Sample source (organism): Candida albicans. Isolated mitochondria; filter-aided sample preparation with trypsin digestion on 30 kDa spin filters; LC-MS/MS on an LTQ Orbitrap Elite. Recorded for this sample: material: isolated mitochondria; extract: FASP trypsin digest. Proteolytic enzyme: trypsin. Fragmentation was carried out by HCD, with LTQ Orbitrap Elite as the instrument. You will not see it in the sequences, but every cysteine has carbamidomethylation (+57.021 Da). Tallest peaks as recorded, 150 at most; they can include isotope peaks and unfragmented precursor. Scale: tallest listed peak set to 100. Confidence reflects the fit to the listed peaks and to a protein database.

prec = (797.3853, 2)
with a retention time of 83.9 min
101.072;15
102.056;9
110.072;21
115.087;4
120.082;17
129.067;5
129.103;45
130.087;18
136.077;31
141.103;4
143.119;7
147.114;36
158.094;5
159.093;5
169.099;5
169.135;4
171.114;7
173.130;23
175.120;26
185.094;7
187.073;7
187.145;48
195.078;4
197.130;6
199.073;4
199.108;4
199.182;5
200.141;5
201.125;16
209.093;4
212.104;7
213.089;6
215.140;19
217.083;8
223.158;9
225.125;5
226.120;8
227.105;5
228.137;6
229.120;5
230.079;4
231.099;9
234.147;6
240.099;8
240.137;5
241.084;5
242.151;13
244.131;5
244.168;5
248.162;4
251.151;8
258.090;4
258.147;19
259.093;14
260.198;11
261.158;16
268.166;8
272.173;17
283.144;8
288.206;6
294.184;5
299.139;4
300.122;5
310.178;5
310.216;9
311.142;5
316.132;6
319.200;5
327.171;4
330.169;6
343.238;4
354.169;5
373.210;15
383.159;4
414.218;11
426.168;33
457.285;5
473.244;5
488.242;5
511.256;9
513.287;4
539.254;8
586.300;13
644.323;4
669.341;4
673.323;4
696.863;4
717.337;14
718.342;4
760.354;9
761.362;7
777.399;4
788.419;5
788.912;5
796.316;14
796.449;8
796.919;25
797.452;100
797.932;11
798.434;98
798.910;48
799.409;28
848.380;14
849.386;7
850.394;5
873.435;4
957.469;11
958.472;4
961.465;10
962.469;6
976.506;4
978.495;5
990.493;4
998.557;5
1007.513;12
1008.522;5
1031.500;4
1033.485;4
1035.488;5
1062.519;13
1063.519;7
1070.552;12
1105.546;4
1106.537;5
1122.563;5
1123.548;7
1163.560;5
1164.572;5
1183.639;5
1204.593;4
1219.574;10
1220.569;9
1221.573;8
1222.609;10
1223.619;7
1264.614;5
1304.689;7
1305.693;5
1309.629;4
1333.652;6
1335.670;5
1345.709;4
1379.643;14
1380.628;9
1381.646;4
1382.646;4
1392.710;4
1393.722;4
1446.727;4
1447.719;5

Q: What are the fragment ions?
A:
101.072: imm. Q
102.056: imm. E
158.094: y1-NH3
175.120: y1
187.145: a2
197.130: b2-H2O
215.140: b2
272.173: y2
330.169: b3
586.300: y5
717.337: y6
718.342: y6 isotope
848.380: y7
849.386: y7 isotope
850.394: y7 2nd isotope
961.465: y8
962.469: y8 isotope
1062.519: y9
1063.519: y9 isotope
1163.560: y10
1164.572: y10 isotope
1264.614: y11
1379.643: y12

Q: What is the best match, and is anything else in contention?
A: TIDTTTLMMGQEPR - firm
Likely interfering peptide: EELGECLSAEYYK, 2+, precursor 795.86. Ions: y1 147.114, b2 259.093, y2 310.178, y3 473.244, y5 673.323, y6 760.354, y7 873.435